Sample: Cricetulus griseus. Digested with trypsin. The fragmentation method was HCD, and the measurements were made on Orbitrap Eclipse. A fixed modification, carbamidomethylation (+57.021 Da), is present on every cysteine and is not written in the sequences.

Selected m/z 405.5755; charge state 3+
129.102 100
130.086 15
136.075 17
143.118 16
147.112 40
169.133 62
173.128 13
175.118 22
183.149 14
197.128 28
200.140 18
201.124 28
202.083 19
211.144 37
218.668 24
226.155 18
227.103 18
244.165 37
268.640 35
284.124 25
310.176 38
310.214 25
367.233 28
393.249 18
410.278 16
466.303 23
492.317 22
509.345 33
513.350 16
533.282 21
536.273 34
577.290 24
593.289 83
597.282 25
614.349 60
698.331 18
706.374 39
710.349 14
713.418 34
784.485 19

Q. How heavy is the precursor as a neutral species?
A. Take the m/z, subtract 1.00728, multiply what remains by 3, and you get 1213.705 Da.

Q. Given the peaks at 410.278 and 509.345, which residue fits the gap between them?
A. They sit 99.067 apart, and that matches valine (V) (residue mass 99.068).

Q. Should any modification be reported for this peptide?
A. No, none.

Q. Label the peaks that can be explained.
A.
mz,ion
147.112,y1
310.176,y2
536.273,y4
268.640,y4++
593.289,y5
706.374,y6
200.140,b2
410.278,b4
509.345,b5
129.102,y1-H2O
130.086,y1-NH3
393.249,b4-NH3
197.128,b4-NH3++
492.317,b5-NH3
284.124,internal-GPE
310.214,internal-PLV
367.233,internal-VLGP
136.075,imm(Y)

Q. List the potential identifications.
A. AKPLVLGPEYK
Estimated probability: 0.99